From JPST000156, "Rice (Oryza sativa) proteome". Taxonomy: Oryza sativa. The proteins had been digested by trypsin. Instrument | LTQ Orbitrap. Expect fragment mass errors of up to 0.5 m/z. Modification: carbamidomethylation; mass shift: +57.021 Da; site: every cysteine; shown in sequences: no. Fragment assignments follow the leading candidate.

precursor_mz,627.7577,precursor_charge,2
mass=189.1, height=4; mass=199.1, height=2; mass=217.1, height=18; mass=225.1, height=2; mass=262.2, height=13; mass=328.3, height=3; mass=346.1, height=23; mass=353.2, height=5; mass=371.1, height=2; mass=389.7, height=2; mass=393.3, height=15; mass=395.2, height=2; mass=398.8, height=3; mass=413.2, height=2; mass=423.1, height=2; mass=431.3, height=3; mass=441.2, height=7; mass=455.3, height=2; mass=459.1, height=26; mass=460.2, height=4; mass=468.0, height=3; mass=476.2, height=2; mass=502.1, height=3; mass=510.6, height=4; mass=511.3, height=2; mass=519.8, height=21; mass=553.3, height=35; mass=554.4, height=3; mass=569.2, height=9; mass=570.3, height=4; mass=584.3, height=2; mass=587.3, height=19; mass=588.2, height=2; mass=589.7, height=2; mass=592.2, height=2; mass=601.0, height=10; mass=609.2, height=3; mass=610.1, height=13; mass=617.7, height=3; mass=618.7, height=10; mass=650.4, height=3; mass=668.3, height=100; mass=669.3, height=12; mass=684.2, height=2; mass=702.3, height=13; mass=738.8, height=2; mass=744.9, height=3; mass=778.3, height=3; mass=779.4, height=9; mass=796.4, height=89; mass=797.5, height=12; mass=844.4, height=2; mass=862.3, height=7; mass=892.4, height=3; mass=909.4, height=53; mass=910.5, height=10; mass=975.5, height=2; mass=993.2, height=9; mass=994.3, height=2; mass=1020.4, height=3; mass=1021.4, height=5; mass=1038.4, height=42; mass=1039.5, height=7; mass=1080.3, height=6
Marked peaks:
mz,ion
262.2,y2 +SR
393.3,y3 +M
553.3,y4 +C
668.3,y5 +D
796.4,y6 +Q
398.8,y6++
909.4,y7 +L
1038.4,y8 +E
519.8,y8++
584.3,y9++ +E
217.1,b2 +SE
346.1,b3 +E
459.1,b4 +L
587.3,b5 +Q
702.3,b6 +D
862.3,b7 +C
1080.3,b9 +MS
778.3,y6-H2O
779.4,y6-NH3
892.4,y7-NH3
1020.4,y8-H2O
1021.4,y8-NH3
199.1,b2-H2O
441.2,b4-H2O
569.2,b5-H2O
684.2,b6-H2O
844.4,b7-H2O
975.5,b8-H2O
189.1,a2
431.3,a4
618.7,precursor-H2O++
460.2,b4 M+1
554.4,y4 M+1
588.2,b5 M+1
669.3,y5 M+1
797.5,y6 M+1
910.5,y7 M+1
1039.5,y8 M+1
Interpretation: SEELQDCMSR
Match confidence: 0.99
Lower-ranked matches: none close
PTMs: only the fixed ones | Precursor mass error: -0.6 ppm | Matched intensity: 87% | Bonds covered: 9 of 9 | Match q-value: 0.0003 | From protein: Acetyl-CoA carboxylase 2 (ACC2, B9FK36) | Location: 2122-2131 | Protein's organism: Oryza sativa | Observed mass: 1253.501 Da | Residues whose order the peaks leave open: none